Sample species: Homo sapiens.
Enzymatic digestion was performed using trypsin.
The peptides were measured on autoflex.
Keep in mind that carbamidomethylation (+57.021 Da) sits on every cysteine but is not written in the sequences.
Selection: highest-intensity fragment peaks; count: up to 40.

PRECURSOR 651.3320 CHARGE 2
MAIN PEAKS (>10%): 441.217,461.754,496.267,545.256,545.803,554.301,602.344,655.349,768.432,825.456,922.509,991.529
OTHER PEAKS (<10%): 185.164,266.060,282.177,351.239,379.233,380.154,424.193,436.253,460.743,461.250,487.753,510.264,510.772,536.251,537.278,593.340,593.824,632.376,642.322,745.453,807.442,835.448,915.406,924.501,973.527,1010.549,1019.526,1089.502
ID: IVS(ph)PGLTIHER
Match confidence: 99%
Alternatives: -
Mods: phosphorylation on S3
Theoretical neutral mass: 1300.6541 Da
Mass error: -3.5 ppm
Matched intensity: 88%
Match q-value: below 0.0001
Protein: Synaptotagmin-like protein 2 (SYTL2, Q9HCH5)
Protein positions: 299-309
Organism: Homo sapiens
Assignments: 602.344 precursor-H3PO4^2 | 496.267 y9-H3PO4^2 | 922.509 y8 | 655.349 y5 | 825.456 y7 | 545.803 y10-H3PO4^2 | 768.432 y6 | 991.529 y9-H3PO4 | 461.754 y8^2 | 554.301 y4 | 545.256 y9^2 | 441.217 y3 | 1089.502 y9 | 185.164 a2 | 380.154 b3 | 436.253 b5-H3PO4 | 424.193 y3-NH3 | 807.442 y7-H2O | 537.278 y4-NH3 | 536.251 y9-H2O^2 | 642.322 precursor-H2O^2 | 282.177 b3-H3PO4 | 379.233 b4-H3PO4